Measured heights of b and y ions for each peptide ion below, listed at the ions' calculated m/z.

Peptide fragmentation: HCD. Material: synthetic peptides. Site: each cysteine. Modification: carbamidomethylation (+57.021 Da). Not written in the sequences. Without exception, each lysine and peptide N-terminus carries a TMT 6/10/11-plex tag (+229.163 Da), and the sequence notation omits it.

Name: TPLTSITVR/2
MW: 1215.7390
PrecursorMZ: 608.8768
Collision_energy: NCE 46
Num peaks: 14
175.12 100 y1
274.19 9 y2
331.22 65 b1
375.24 11 y3
488.32 5 y4
541.35 24 b3
575.35 7 y5
642.40 21 b4
676.40 13 y6
729.43 28 b5
789.48 7 y7
842.52 12 b6
886.54 29 y8
943.57 6 b7

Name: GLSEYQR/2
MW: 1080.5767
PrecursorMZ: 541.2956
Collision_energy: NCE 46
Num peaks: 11
175.12 100 y1
287.19 31 b1
303.18 12 y2
400.28 33 b2
466.24 27 y3
487.31 59 b3
595.28 5 y4
616.35 93 b4
682.32 12 y5
779.41 10 b5
795.40 6 y6

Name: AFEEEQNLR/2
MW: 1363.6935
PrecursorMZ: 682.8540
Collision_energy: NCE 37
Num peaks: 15
175.12 96 y1
288.20 19 y2
301.21 69 b1
402.25 12 y3
448.28 50 b2
530.30 62 y4
577.32 77 b3
659.35 50 y5
706.36 100 b4
788.39 46 y6
835.40 85 b5
917.43 31 y7
963.46 54 b6
1064.50 65 y8
1077.51 54 b7

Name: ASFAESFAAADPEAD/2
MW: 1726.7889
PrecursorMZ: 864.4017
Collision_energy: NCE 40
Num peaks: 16
134.04 24 y1
205.08 6 y2
301.21 43 b1
334.12 6 y3
388.24 36 b2
431.18 44 y4
535.31 55 b3
546.20 4 y5
606.34 61 b4
735.39 83 b5
822.42 100 b6
969.49 42 b7
1040.53 35 b8
1111.56 14 b9
1182.60 4 b10
1297.63 8 b11

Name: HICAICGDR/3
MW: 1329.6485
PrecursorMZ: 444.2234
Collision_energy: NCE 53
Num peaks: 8
175.12 32 y1
184.12 10 b1++
290.15 2 y2
347.17 6 y3
367.23 100 b1
480.31 11 b2
507.20 6 y4
640.34 2 b3

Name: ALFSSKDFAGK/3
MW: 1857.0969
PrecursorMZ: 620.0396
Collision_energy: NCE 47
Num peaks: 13
301.21 100 b1
376.28 21 y1
414.29 55 b2
433.30 29 y2
504.33 26 y3
561.36 26 b3
604.36 10 b7++
648.39 16 b4
651.40 34 y4
677.89 4 b8++
735.42 7 b5
766.43 12 y5
779.46 2 y10++

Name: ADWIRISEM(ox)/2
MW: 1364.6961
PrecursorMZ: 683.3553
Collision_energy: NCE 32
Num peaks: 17
166.05 21 y1
295.10 4 y2
301.21 18 b1
382.13 7 y3
416.23 100 b2
436.25 28 b5++
492.80 7 b6++
495.21 4 y4
536.31 11 b7++
600.83 83 b8++
602.31 40 b3
715.40 30 b4
764.40 4 y6
871.50 4 b5
950.48 32 y7
1065.50 9 y8
1200.66 3 b8

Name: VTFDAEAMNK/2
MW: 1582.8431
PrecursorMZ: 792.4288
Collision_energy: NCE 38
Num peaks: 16
329.24 79 b1
376.28 75 y1
430.29 39 b2
490.32 39 y2
577.35 11 b3
621.36 24 y3
692.38 100 b4
763.42 15 b5
821.44 11 y5
892.46 57 b6
963.50 21 b7
1007.50 8 y7
1094.54 6 b8
1154.57 5 y8
1208.58 4 b9
1255.62 11 y9

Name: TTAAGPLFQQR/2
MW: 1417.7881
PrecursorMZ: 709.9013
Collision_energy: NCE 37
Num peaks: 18
175.12 46 y1
303.18 8 y2
331.22 35 b1
431.24 5 y3
432.27 25 b2
503.30 40 b3
574.34 38 b4
578.30 9 y4
631.36 100 b5
728.41 11 b6
788.44 22 y6
841.50 63 b7
845.46 38 y7
916.50 38 y8
987.54 37 y9
988.57 29 b8
1088.58 55 y10
1116.63 11 b9

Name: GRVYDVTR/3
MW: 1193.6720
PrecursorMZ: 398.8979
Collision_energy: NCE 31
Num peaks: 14
175.12 32 y1
222.15 21 b2++
271.68 2 b3++
276.17 10 y2
287.19 3 b1
353.22 4 b4++
375.24 64 y3
410.73 100 b5++
460.26 13 b6++
490.26 48 y4
510.79 13 b7++
653.33 31 y5
752.39 14 y6
820.45 3 b5

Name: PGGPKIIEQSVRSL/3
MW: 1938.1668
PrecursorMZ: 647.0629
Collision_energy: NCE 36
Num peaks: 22
132.10 13 y1
219.13 23 y2
375.24 13 y3
384.24 17 b2
441.27 24 b3
448.29 61 b5++
474.30 9 y4
504.83 94 b6++
538.32 4 b4
561.38 88 b7++
625.90 100 b8++
689.39 54 y6
689.93 51 b9++
733.44 63 b10++
749.96 19 y11++
778.47 23 y12++
782.98 21 b11++
806.98 25 y13++
818.44 37 y7
931.52 31 y8
1044.60 12 y9
1498.92 4 y11